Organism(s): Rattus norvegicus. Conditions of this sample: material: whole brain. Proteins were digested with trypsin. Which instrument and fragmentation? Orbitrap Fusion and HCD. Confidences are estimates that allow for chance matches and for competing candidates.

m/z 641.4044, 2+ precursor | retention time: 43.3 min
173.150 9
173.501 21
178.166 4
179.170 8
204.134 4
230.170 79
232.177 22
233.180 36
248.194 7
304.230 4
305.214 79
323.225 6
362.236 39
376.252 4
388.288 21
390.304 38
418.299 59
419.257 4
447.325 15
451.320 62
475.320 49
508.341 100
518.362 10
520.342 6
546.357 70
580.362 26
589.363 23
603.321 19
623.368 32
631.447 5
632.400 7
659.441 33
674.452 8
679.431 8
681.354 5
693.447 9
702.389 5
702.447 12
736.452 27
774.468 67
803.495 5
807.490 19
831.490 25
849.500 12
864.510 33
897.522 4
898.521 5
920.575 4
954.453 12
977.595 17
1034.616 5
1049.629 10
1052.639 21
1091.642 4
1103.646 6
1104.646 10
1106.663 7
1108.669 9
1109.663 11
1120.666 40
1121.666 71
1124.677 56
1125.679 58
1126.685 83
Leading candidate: (+304.21)-GLALDGK(+304.21) (confidence 0.80) or (+304.21)-GIALDGK(+304.21) (confidence 0.15)
Measured neutral mass: 1280.794 Da
Marked peaks for the leading candidate: y1+ at 451.32 | y2+ at 508.34 | y3+ at 623.37 | y4+ at 736.45 | y5+ at 807.49 | y6+ at 920.58 | b1+ at 362.24 | b2+ at 475.32 | b3+ at 546.36 | b4+ at 659.44 | b5+ at 774.47 | b6+ at 831.49 | a2+ at 447.33 | a3+ at 518.36 | a4+ at 631.45 | a6+ at 803.50 | prec-H2O++ at 632.40 | tag ion at 305.21